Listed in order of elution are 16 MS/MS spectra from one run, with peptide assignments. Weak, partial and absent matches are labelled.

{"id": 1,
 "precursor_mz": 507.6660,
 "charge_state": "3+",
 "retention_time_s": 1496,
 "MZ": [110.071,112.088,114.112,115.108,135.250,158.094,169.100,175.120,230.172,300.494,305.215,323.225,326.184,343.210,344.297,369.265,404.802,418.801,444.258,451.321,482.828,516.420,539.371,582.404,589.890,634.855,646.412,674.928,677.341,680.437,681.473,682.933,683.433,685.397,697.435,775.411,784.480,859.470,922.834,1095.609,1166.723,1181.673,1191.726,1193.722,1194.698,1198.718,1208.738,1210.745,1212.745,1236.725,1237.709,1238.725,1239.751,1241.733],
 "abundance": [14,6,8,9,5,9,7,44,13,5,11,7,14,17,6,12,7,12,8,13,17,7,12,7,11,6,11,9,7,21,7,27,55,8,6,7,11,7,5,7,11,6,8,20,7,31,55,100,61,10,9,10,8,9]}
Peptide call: [TMTpro]-K[TMTpro]VQLTPAR
Conf.: 0.99
Precursor error: +4.4 ppm
Bonds covered: 6 of 7
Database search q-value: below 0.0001
Peak assignments: imm(R-NH3) 112.088, y1-NH3 158.094, y1 175.120, tag ion 305.215, y3-NH3 326.184, y3 343.210, b1^2+ 369.265, b2^2+ 418.801, y4 444.258, b3^2+ 482.828, b4^2+ 539.371, b5^2+ 589.890, y6 685.397, y7 784.480

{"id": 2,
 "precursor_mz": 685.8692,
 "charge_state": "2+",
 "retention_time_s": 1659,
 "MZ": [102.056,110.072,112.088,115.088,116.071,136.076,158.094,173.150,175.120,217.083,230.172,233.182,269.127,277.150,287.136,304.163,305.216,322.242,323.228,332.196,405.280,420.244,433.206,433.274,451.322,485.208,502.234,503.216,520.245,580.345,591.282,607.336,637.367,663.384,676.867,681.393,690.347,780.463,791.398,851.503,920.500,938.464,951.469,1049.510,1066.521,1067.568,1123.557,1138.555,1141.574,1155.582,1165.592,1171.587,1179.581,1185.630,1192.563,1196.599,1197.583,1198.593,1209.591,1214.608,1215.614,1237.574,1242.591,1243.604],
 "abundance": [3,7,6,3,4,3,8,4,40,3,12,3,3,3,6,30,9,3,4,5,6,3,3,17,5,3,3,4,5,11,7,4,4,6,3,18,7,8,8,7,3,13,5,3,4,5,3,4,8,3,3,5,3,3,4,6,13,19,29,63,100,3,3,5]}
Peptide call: [TMTpro]-QFTVASEER
Conf.: 0.99
Precursor error: +5.6 ppm
Bonds covered: 8 of 8
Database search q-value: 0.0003
Peak assignments: imm(E) 102.056, imm(R-NH3) 112.088, y1-NH3 158.094, y1 175.120, y2-NH3 287.136, y2 304.163, tag ion 305.216, a1 405.280, y3 433.206, b1 433.274, y4-H2O 502.234, y4-NH3 503.216, y4 520.245, b2 580.345, y5 591.282, b3-H2O 663.384, parent-H2O^2+ 676.867, b3 681.393, y6 690.347, b4 780.463, y7 791.398, b5 851.503, y8 938.464, b7 1067.568, b8-NH3 1179.581

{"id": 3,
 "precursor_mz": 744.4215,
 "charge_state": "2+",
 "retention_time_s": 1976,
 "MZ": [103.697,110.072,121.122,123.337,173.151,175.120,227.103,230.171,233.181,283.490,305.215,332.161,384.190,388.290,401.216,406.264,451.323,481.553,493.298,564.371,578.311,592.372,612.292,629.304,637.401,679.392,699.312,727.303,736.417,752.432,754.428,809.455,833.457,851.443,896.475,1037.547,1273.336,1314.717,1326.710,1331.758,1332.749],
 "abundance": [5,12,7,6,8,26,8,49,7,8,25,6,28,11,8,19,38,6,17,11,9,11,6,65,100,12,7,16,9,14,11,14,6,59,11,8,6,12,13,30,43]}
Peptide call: [TMTpro]-TVSGSDWK[TMTpro]
Conf.: 0.55
Runners-up: [TMTpro]-TVSGDSWK[TMTpro] [0.20]
Two adjacent residues could be the other way round.
Peak assignments (top candidate): tag ion 305.215, b1 406.264, y1 451.323, a3 564.371, b3 592.372, y2 637.401, b5 736.417, y3 752.432, b6 851.443, y5 896.475

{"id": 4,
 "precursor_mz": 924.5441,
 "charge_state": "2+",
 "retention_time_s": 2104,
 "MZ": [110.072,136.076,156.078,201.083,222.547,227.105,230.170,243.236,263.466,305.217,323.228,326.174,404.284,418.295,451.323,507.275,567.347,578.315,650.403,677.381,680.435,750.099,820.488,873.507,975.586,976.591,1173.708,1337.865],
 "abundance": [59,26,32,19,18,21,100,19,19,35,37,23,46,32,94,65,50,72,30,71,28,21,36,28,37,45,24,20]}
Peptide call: [TMTpro]-SDAVPVPEVAQK[TMTpro]
Conf.: 0.99
Precursor error: +4.7 ppm
Bonds covered: 5 of 11
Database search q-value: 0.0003
Peak assignments: tag ion 305.217, internal VPE 326.174, y1 451.323, b2 507.275, b3 578.315, b4 677.381, b6 873.507, y6 975.586

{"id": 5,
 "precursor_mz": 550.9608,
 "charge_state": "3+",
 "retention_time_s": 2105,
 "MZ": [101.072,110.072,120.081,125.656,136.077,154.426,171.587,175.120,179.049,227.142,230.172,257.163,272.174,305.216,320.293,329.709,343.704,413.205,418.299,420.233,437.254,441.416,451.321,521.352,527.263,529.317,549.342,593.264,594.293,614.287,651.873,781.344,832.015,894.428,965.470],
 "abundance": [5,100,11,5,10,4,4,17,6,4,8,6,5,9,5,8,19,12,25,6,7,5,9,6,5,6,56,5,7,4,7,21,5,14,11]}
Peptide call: [TMTpro]-LMHAIGGDDYVR
Conf.: 0.99
Precursor error: +5.2 ppm
Bonds covered: 7 of 11
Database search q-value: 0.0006
Peak assignments: imm(H) 110.072, imm(Y) 136.077, y1 175.120, y2-NH3 257.163, tag ion 305.216, b3^2+ 343.704, b1 418.299, y3 437.254, a2 521.352, b2 549.342, y7 781.344, y8 894.428, y9 965.470

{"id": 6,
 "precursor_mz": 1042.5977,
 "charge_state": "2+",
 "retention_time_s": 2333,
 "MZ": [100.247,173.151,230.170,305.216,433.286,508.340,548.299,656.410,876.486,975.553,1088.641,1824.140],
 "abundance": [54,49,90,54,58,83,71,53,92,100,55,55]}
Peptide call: [TMTpro]-QDQSIVLLGSSGSGK[TMTpro]
Conf.: 0.90
Precursor error: +1.8 ppm
Bonds covered: 6 of 14
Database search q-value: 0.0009
Peak assignments: tag ion 305.216, b1 433.286, y2 508.340, b2 548.299, b5 876.486, b6 975.553, b7 1088.641

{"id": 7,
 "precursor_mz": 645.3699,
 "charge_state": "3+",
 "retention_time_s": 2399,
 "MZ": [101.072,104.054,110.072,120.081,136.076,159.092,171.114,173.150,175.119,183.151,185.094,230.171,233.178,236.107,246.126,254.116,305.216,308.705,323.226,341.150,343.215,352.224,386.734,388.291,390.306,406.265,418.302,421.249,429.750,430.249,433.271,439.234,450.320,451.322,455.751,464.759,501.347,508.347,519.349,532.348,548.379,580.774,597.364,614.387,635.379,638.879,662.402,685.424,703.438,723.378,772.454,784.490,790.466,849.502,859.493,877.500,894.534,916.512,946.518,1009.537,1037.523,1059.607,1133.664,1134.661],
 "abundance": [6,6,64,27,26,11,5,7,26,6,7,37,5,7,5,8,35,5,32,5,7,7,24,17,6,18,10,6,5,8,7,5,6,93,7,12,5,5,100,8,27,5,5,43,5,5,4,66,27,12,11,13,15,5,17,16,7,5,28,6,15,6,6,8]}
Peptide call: [TMTpro]-TLPSSSC[Carbamidomethyl]LVAYK[TMTpro]
Conf.: 0.99
Precursor error: +2.0 ppm
Bonds covered: 10 of 11
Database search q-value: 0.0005
Peak assignments: imm(Y) 136.076, internal VA 171.114, internal PS 185.094, tag ion 305.216, y3^2+ 343.215, b1 406.265, y1 451.322, b2 519.349, y2-NH3 597.364, y2 614.387, y3 685.424, b4 703.438, b5-H2O 772.454, y4 784.490, b5 790.466, a6 849.502, b6-H2O 859.493, b6 877.500, a7 1009.537, b7 1037.523

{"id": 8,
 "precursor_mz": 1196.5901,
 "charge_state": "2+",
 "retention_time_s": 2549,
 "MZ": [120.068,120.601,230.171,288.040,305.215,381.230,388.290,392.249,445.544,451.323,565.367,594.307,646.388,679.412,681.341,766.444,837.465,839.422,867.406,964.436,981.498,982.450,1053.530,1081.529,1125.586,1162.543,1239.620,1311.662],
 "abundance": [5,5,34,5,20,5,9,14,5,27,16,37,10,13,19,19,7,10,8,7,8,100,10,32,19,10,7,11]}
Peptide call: [TMTpro]-SSDSWDVWGSGSASNNK[TMTpro]
Conf.: 0.99
Precursor error: +2.9 ppm
Bonds covered: 10 of 16
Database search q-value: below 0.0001
Peak assignments: tag ion 305.215, b1 392.249, y1 451.323, y2 565.367, b3 594.307, y3 679.412, b4 681.341, y4 766.444, b6-H2O 964.436, b6 982.450, a7 1053.530, b7 1081.529, y9 1125.586, y10 1311.662

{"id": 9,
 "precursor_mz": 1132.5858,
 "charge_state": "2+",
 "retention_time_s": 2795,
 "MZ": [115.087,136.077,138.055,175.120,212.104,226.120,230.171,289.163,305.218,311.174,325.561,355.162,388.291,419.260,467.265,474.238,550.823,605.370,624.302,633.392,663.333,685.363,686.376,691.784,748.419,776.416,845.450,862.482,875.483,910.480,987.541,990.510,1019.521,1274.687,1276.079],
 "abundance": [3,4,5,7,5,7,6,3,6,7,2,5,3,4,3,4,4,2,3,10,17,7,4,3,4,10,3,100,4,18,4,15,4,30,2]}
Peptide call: [TMTpro]-NEDLVDPSLDPNVYITR
Conf.: 0.90
Precursor error: -3.8 ppm
Bonds covered: 7 of 16
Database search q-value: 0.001
Peak assignments: imm(Y) 136.077, y1 175.120, internal PN 212.104, tag ion 305.218, internal PNV 311.174, b1 419.260, internal PNVY 474.238, internal PSLDPN 624.302, b3 663.333, a4 748.419, b4 776.416, y7-NH3 845.450, y7 862.482, b5 875.483, b6 990.510, y11 1274.687

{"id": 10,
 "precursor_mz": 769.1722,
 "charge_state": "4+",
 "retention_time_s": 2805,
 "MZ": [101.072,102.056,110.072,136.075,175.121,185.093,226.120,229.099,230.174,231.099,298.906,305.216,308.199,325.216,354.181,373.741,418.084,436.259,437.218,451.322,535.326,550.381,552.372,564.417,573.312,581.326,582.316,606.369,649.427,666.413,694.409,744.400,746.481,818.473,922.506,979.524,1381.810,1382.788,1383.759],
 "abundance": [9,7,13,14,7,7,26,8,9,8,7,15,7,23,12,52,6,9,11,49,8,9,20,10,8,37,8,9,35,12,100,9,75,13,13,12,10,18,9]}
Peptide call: [TMTpro]-FELPMGTTEQPPLPQQTQPPTK[TMTpro]
Conf.: 0.90
Precursor error: +4.7 ppm
Bonds covered: 9 of 21
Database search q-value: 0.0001
Peak assignments: imm(Q) 101.072, imm(E) 102.056, internal QP 226.120, internal PM 229.099, internal TE 231.099, tag ion 305.216, internal PPL 308.199, y3^2+ 325.216, internal PQQ 354.181, y4^2+ 373.741, internal QPPL 436.259, y1 451.322, y2 552.372, b2 581.326, y3 649.427, a3 666.413, b3 694.409, y4 746.481, y12^2+ 818.473, b5 922.506, b6 979.524

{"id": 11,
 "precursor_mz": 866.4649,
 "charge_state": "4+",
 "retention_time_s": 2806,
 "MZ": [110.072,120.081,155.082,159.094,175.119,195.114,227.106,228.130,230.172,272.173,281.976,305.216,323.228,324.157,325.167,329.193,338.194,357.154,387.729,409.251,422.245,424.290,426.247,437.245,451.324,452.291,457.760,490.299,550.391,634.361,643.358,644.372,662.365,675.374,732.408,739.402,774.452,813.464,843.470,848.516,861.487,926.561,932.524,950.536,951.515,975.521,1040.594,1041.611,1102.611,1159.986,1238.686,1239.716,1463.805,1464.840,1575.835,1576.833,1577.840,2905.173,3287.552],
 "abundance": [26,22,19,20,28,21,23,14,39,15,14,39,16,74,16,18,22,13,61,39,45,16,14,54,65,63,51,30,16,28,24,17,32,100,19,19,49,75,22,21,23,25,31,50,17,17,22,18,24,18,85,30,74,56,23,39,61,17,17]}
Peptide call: [TMTpro]-GQGQVSASTISSGVPPELPGAPTNLGISNIGPR
Conf.: 0.90
Precursor error: -3.9 ppm
Bonds covered: 15 of 32
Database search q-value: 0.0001
Peak assignments: y1 175.119, y2 272.173, tag ion 305.216, internal PPE 324.157, y3 329.193, internal PPEL 437.245, b2 490.299, y6 643.358, b4 675.374, y15^2+ 732.408, y7-NH3 739.402, b5 774.452, y8 813.464, b6-H2O 843.470, b6 861.487, y9 926.561, b7 932.524, y19^2+ 950.536, y10 1040.594, b9-H2O 1102.611, y12 1238.686, y15 1463.805

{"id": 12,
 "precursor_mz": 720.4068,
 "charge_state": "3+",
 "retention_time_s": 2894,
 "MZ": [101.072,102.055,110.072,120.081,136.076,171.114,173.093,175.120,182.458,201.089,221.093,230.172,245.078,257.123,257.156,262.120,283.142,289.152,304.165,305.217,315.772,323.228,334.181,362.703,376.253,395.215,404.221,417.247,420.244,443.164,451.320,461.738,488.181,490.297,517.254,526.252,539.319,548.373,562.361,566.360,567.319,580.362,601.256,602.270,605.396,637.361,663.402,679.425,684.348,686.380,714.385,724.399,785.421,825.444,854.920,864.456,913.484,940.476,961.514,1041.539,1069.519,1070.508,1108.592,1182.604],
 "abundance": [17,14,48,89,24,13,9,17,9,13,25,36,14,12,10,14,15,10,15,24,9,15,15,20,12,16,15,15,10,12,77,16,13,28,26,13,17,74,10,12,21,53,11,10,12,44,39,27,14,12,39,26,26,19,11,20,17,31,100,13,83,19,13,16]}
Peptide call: [TMTpro]-DFFAQQQLLTPDK[TMTpro]
Conf.: 0.99
Precursor error: +3.1 ppm
Bonds covered: 9 of 12
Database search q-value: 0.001
Peak assignments: imm(Q) 101.072, imm(F) 120.081, tag ion 305.217, b1 420.244, y1 451.320, a2 539.319, y2 566.360, b2 567.319, y3 663.402, a3 686.380, b3 714.385, b4 785.421, b5 913.484, b6 1041.539
Further peaks fit a co-eluting peptide: [TMTpro]-GQFSTDELVAEVEK[TMTpro] (3+), giving b2 490.297, b4 724.399, b5 825.444, b6 940.476, b7 1069.519, b8 1182.604

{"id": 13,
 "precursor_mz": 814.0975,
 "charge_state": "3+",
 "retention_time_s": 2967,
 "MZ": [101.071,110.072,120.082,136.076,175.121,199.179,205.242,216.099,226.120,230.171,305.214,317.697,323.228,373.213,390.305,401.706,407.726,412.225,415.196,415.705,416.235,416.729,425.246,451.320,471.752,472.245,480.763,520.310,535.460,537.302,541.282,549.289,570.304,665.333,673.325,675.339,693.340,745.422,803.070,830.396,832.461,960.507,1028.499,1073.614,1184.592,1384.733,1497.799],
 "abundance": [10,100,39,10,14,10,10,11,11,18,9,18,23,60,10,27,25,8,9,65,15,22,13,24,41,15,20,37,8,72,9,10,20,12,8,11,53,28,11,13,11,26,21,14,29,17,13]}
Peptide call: [TMTpro]-EDGSHILTVGVGANIFMYGR
Conf.: 0.90
Precursor error: +6.8 ppm
Bonds covered: 9 of 19
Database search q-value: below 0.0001
Peak assignments: imm(H) 110.072, imm(F) 120.082, imm(Y) 136.076, y1 175.121, tag ion 305.214, b5^2+ 415.705, b6^2+ 472.245, b2 549.289, b8-H2O^2+ 570.304, y5 673.325, b4-H2O 675.339, b4 693.340, b5 830.396, y9 1028.499, y11 1184.592, y13 1384.733, y14 1497.799

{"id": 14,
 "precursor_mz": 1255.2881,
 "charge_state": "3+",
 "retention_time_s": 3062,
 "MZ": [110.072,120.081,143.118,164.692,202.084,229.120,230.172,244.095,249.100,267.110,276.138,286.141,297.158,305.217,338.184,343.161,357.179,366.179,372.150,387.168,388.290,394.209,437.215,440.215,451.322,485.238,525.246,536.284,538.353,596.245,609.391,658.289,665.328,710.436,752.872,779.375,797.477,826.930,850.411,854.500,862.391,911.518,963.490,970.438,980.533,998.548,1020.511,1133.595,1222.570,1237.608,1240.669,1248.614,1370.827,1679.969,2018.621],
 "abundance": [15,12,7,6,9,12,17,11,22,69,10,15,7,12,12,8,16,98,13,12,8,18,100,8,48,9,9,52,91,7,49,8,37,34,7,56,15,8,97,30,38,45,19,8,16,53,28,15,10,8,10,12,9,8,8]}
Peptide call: [Acetyl]-SHVAVENALGLDQQFAGLDLNSSDNQSGGSTASK[TMTpro]
Conf.: 0.99
Precursor error: +4.4 ppm
Bonds covered: 21 of 33
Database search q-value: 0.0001
Peak assignments: imm(H) 110.072, imm(F) 120.081, internal NS 202.084, internal VE 229.120, internal EN 244.095, b2-H2O 249.100, b2 267.110, internal GLD 286.141, tag ion 305.217, a3 338.184, internal VEN 343.161, internal LDQ 357.179, b3 366.179, internal DQQ 372.150, b4 437.215, y1 451.322, internal LDQQ 485.238, b5 536.284, y2 538.353, y3 609.391, b6 665.328, y4 710.436, b14^2+ 752.872, b7 779.375, y5 797.477, b8 850.411, y6 854.500, y7 911.518, b9 963.490, y8-H2O 980.533, y8 998.548, b10 1020.511, b11 1133.595, y10 1240.669, b12 1248.614

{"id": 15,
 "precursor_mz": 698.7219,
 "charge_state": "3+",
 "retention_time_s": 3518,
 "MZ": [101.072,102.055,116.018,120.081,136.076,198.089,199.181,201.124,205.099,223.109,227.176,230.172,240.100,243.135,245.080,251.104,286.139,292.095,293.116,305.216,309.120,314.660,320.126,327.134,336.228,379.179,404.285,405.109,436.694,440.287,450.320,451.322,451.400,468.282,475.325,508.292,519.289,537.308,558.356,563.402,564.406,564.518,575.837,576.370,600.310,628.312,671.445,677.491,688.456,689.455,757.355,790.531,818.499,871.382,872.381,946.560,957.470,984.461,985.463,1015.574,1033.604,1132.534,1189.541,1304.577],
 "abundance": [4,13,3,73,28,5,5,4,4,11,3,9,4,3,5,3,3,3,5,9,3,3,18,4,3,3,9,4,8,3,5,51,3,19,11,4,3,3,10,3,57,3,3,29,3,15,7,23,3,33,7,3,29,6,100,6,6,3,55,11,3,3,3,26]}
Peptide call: [TMTpro]-YC[Carbamidomethyl]EDLFGDLLLK[TMTpro]
Conf.: 0.99
Precursor error: +3.6 ppm
Bonds covered: 10 of 11
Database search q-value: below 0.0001
Peak assignments: imm(E) 102.055, imm(F) 120.081, imm(Y) 136.076, internal LL-CO 199.181, internal FG 205.099, internal LL 227.176, internal ED 245.080, internal GDL 286.139, tag ion 305.216, internal FGD 320.126, internal C[Carbamidomethyl]ED 405.109, a1 440.287, y1 451.322, b1 468.282, y2 564.406, a2 600.310, b2 628.312, y3 677.491, b3 757.355, b4 872.381, a5 957.470, b5 985.463, b6 1132.534, b8 1304.577

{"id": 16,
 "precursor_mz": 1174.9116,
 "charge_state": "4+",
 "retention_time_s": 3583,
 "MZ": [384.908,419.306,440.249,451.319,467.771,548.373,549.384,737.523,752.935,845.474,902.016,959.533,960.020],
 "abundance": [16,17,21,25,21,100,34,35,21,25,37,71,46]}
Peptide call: [TMTpro]-K[TMTpro]PSPEELDQGIDPNSPLFQAILDNPVVQLGLTNPK[TMTpro]
Conf.: 0.60
Peak assignments: y1 451.319, y2 548.373, b1 737.523, b8^2+ 752.935, b10^2+ 845.474, b11^2+ 902.016, b12^2+ 959.533

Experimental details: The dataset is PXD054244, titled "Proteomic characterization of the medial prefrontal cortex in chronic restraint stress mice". In terms of species, the sample is from Mus musculus. Conditions of this sample: material: medial prefrontal cortex. Peptides were produced with trypsin as the protease. MS/MS acquired on Orbitrap Fusion Lumos.